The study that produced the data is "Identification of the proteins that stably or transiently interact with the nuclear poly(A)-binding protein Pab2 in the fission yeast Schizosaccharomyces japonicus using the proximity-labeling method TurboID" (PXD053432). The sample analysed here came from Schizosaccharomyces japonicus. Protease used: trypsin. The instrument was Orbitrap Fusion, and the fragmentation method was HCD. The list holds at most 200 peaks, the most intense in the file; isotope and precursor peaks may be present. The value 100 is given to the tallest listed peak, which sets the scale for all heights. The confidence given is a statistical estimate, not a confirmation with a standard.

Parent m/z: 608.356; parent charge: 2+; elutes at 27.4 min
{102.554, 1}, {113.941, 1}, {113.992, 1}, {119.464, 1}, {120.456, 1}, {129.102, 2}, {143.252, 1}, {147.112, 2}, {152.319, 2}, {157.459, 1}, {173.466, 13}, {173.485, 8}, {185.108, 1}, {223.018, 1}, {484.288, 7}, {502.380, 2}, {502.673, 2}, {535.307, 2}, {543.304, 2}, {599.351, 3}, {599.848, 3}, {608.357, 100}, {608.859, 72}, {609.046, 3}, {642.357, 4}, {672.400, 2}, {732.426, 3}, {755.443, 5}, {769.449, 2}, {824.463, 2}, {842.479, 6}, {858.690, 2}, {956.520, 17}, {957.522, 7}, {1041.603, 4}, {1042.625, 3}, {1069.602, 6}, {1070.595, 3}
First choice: RVIDGTLSNIK (confident)
Mods: none
Chemical formula: C52H94N16O17
Calculated monoisotopic mass: 1214.6983 Da
Bonds covered: 6 of 10
Protein's organism: Schizosaccharomyces japonicus
Assigned peaks: 147.112 y1 +K; 732.426 y7; 484.288 b4; 642.357 b6 +GT; 755.443 b7 +L; 842.479 b8 +S; 956.520 b9 +N; 1069.602 b10 +I; 535.307 b10++; 129.102 y1-H2O; 1041.603 y10-H2O; 824.463 b8-H2O; 599.351 p-H2O++; 599.848 p-NH3++; 608.357 p++; 608.859 p++ isotope; 957.522 b9 isotope